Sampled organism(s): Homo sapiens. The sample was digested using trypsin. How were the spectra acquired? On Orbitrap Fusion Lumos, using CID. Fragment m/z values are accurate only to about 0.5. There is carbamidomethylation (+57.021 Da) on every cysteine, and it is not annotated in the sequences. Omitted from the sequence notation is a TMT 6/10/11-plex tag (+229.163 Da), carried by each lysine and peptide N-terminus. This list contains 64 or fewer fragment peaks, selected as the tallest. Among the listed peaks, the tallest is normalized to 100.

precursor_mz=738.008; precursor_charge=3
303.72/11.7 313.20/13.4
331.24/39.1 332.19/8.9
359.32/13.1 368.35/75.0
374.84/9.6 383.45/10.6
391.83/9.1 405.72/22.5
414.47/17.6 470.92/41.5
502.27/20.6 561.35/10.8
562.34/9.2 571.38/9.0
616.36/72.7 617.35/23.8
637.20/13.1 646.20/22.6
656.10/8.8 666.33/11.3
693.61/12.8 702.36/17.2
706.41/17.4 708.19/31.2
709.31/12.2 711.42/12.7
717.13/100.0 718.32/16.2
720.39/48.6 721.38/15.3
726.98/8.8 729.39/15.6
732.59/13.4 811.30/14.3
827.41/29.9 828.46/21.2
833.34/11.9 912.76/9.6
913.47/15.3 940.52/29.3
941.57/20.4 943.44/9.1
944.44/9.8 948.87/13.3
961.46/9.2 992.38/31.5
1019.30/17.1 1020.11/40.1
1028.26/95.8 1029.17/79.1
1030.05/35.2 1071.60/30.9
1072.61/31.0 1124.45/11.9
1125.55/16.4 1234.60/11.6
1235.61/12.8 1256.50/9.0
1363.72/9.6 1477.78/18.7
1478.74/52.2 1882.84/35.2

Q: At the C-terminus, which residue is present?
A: Residue: arginine (R).

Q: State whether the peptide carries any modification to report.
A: Negative.

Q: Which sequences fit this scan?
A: SANNPNLMYQDECDRR
Match probability: 0.99

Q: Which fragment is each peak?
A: 303.72 y(4)^2, 313.20 y(2)-H2O, 331.24 y(2), 368.35 y(5)^2, 414.47 b(6)^2, 470.92 b(7)^2, 502.27 b(3), 571.38 y(8)^2, 616.36 b(4), 617.35 b(4) M+1, 637.20 y(9)^2, 693.61 y(10)^2, 827.41 b(6), 833.34 y(6)-NH3, 912.76 y(14)^2, 940.52 b(7), 948.87 y(15)^2, 961.46 y(7)-NH3, 1019.30 b(15)^2, 1071.60 b(8), 1124.45 y(8)-NH3, 1234.60 b(9), 1477.78 b(11)

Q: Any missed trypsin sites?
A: Yes, 1; the enzyme did not cut after R15.

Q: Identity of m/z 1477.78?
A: Ion b(11) is the peak at m/z 1477.78: the first 11 residues (SANNPNLMYQD), charge 1+.

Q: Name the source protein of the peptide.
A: Probable ATP-dependent RNA helicase DDX17 (DDX17, Q92841), residues 572 to 587.